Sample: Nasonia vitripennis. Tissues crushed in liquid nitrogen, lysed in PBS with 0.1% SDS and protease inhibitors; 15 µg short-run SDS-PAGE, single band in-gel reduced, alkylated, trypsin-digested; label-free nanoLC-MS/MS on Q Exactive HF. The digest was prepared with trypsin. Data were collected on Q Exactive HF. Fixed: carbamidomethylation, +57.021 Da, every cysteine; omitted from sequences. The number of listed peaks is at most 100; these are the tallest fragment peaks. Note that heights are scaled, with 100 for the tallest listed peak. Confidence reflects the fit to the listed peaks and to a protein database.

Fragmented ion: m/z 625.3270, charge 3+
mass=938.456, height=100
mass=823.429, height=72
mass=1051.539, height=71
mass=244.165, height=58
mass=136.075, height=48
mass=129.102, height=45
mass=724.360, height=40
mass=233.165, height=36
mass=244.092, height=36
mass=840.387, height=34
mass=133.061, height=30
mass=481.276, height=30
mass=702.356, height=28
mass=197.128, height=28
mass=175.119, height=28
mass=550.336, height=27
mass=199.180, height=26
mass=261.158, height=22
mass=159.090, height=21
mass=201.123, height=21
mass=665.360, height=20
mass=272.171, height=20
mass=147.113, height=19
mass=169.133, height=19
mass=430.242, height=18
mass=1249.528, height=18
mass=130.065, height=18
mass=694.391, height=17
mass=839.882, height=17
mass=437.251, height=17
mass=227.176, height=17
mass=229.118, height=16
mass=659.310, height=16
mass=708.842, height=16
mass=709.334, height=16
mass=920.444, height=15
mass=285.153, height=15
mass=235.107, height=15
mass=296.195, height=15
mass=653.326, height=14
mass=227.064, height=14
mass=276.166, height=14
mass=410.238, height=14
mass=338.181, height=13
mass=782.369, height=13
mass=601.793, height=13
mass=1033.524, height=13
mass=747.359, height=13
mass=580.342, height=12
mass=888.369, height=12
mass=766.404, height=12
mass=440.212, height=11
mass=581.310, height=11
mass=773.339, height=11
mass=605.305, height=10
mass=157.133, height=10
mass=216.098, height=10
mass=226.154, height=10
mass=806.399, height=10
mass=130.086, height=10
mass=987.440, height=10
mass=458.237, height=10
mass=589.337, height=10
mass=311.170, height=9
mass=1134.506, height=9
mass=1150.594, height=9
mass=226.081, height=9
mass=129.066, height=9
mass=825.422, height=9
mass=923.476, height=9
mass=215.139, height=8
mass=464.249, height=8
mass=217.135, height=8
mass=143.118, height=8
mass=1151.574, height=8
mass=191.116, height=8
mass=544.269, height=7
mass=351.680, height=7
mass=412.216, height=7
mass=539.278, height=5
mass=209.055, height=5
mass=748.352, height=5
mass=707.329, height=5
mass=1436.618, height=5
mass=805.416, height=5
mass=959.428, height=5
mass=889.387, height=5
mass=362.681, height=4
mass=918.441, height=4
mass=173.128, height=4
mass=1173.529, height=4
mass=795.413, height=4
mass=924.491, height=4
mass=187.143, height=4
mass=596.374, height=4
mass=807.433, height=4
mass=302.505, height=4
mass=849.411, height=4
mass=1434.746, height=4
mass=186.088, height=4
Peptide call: DQPVVNAVIDGTDIVYR, near certain, 99%
Elemental formula: C82H132N22O28; Monoisotopic mass: 1872.9581 Da; Precursor error: +0.5 ppm; Cleavages seen: 14 of 16; Protein match: Dihydrolipoyllysine-residue succinyltransferase component of 2-oxoglutarate dehydrogenase complex, mitochondrial (100120735, A0A7M7G6E5); Location: 326-342; Species: Nasonia vitripennis; Measured neutral mass: 1872.959 Da; Residues whose order the peaks leave open: D1-Q2, P3-V4
Annotation: 136.08: imm. Y | 175.12: y1 | 216.10: a2 | 226.08: b2-H2O | 227.06: b2-NH3 | 244.09: b2 | 285.15: internal VNA | 296.20: internal PVV | 338.18: y2 | 410.24: internal PVVN | 412.22: y7^2+ | 437.25: y3 | 440.21: b4 | 481.28: internal PVVNA | 539.28: b5 | 550.34: y4 | 580.34: internal PVVNAV | 653.33: b6 | 665.36: y5 | 707.33: b7-NH3 | 724.36: b7 | 766.40: y6 | 805.42: b8-H2O | 806.40: b8-NH3 | 807.43: y15-NH3^2+ | 823.43: b8 | 920.44: y8-H2O | 938.46: y8 | 1033.52: b10-H2O | 1051.54: b10 | 1434.75: y13